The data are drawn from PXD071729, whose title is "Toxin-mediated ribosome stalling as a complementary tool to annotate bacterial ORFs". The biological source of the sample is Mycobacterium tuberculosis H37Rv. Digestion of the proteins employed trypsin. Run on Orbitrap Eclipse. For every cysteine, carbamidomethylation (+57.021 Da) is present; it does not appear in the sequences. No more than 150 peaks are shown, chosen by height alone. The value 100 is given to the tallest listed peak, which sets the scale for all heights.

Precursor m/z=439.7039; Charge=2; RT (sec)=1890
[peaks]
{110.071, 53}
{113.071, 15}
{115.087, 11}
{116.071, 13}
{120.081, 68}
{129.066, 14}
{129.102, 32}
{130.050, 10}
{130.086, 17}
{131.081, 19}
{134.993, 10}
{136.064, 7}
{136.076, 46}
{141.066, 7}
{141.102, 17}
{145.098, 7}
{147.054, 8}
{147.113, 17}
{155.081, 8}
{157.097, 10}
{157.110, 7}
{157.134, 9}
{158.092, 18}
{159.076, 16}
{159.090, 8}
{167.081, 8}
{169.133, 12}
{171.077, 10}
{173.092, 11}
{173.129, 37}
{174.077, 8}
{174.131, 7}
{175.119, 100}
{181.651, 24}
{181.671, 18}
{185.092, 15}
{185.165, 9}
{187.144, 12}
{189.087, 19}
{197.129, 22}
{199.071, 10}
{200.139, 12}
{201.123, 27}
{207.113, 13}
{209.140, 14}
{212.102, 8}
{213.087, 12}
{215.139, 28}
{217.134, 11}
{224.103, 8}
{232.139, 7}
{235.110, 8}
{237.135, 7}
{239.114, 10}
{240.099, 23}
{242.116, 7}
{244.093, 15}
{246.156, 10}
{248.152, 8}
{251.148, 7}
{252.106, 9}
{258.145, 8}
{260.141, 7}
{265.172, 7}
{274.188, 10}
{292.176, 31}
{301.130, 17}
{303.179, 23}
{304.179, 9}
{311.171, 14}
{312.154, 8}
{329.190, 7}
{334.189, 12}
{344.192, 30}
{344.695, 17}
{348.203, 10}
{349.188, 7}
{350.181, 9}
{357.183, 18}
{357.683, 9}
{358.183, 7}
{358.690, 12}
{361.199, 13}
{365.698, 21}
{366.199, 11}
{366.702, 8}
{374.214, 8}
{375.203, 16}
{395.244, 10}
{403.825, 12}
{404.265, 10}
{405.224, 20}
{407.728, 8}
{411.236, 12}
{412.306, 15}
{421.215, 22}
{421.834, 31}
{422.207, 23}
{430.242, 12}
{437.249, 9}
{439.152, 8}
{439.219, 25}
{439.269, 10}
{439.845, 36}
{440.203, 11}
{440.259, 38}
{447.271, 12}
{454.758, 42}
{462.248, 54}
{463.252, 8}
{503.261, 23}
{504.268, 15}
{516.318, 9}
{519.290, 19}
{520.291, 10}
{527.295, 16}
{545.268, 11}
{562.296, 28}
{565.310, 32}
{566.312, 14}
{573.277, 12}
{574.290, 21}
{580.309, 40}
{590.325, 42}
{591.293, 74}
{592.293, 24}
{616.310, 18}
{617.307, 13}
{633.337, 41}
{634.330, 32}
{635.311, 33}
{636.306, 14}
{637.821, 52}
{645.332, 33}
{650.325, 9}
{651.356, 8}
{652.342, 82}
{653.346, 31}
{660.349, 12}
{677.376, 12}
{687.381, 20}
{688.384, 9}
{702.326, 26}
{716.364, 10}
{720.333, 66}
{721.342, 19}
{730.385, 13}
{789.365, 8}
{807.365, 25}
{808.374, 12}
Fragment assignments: 131.081 = a2; 141.066 = b2-H2O; 157.110 = y1-H2O; 158.092 = y1-NH3; 159.076 = b2; 159.090 = immonium W; 175.119 = y1; 361.199 = y2; 462.248 = y3; 463.252 = y3 isotope; 573.277 = y4-H2O; 591.293 = y4; 592.293 = y4 isotope; 702.326 = y5-H2O; 720.333 = y5; 721.342 = y5 isotope; 789.365 = y6-H2O; 807.365 = y6; 808.374 = y6 isotope
Proposed sequence: ASEETWR
Posterior probability: 99%
Chemical formula: C37H55N11O14 | Calculated monoisotopic mass: 877.3930 Da | Intensity explained: 19% | Bond coverage: 6 of 6 | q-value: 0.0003 | Protein match: Putative antitoxin VapB24 (vapB24, P9WJ41) | Residues: 65-71 | Neutral mass: 877.393 Da | Residues the ladder does not order: none